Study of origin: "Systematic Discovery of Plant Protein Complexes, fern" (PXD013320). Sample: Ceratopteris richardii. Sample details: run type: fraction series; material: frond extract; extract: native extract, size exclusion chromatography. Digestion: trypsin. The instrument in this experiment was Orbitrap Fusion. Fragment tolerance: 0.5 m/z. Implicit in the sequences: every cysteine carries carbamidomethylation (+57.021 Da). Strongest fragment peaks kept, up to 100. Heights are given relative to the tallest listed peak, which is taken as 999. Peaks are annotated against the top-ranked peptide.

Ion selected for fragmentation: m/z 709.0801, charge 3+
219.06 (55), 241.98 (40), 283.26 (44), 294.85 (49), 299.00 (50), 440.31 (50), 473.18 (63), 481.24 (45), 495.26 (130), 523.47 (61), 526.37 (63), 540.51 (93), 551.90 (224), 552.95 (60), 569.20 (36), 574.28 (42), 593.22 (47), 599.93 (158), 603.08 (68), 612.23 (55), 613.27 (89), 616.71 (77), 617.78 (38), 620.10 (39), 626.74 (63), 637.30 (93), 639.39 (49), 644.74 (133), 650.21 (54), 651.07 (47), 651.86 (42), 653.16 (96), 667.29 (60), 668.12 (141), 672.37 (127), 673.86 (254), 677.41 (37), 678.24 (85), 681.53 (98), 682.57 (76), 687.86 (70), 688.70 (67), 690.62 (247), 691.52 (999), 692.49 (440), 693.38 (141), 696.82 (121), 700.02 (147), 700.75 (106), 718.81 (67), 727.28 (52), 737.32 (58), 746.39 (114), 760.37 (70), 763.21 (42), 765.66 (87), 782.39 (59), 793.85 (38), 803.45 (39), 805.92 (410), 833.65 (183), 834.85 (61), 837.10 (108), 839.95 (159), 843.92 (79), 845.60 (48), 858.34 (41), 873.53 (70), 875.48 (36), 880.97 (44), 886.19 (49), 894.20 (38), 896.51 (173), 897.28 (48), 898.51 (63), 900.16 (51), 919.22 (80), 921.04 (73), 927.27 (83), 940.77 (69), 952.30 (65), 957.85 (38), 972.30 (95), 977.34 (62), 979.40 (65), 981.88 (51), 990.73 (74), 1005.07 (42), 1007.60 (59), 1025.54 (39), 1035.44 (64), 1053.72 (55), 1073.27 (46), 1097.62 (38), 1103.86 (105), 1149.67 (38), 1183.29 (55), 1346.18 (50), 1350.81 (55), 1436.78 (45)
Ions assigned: y4+ = 440.31, b5+ or b11++ = 495.26, b12++ = 551.90, b14++ = 672.37, y6+ = 681.53, b7+ = 691.52, b7+ 13C = 692.49, y7+ = 782.39, b9+ = 845.60, b19++ = 940.77
Sequences that fit:
1. AGRPIPVPGSGLQITQLGHVK, probability 99%
Elemental formula: C95H161N29O26
Calculated mass: 2124.2168 Da
Precursor mass error: +0.8 ppm
Matched intensity: 24%
Bond coverage: 7 of 20
Species: Ceratopteris richardii
Precursor neutral mass: 2124.218 Da
Order not fixed by the main ion series: A1-V7, P8-G9, S10-L12, Q13-I14, Q16-L17, G18-H19, V20-K21